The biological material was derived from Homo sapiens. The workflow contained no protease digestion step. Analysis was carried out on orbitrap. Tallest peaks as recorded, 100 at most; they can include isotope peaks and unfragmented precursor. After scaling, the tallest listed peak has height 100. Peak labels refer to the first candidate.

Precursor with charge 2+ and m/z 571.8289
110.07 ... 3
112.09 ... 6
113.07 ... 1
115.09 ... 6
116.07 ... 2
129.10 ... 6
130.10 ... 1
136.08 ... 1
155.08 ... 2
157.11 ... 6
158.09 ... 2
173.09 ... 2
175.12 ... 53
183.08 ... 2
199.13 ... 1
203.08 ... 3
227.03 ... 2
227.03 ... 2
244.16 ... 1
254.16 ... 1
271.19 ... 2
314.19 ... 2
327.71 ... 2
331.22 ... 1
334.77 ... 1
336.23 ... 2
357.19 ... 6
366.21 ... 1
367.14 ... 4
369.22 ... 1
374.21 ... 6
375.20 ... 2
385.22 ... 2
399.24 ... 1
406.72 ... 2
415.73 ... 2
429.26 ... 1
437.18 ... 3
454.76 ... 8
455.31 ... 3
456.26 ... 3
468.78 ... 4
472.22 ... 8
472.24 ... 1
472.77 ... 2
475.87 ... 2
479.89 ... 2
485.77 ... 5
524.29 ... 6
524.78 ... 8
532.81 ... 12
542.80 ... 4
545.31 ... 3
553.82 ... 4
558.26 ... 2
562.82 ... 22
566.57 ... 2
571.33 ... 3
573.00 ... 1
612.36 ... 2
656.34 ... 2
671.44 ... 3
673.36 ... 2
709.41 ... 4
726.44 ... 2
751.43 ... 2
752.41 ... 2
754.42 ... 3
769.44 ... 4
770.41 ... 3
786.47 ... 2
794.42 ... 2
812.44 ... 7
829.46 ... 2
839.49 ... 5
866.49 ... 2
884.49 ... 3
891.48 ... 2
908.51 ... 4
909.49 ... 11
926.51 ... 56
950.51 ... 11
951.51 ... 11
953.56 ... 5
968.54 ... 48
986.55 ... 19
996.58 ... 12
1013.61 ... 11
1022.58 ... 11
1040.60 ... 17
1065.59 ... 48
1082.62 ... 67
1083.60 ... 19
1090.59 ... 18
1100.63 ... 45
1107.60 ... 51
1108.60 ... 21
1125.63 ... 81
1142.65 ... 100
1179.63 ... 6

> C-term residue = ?
R, arginine.

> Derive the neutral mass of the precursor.
Using (m/z − 1.00728) × 2, the mass is 1141.643 Da.

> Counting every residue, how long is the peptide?
Residues: 9.

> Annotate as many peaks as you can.
175.12 → y1+
331.22 → y2+
671.44 → y5+
336.23 → y5++
786.47 → y6+
1013.61 → y8+
357.19 → b3+
472.22 → b4+
656.34 → b6+
812.44 → b7+
406.72 → b7++
968.54 → b8+
157.11 → y1-H2O+
158.09 → y1-NH3+
314.19 → y2-NH3+
327.71 → y5-NH3++
769.44 → y6-NH3+
385.22 → y6-NH3++
996.58 → y8-NH3+
183.08 → b2-H2O+
794.42 → b7-H2O+
173.09 → a2+
562.82 → parent-H2O++
1142.65 → parent+
456.26 → internal ARDI
112.09 → immonium R-NH3

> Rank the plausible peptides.
EARDIARRR
Chance of being right: 0.99
Alternatives: none

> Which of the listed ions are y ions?
y1, y2, y5, y6 and y8.

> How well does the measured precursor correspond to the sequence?
Theoretical m/z 571.8287; mass error +0.4 ppm.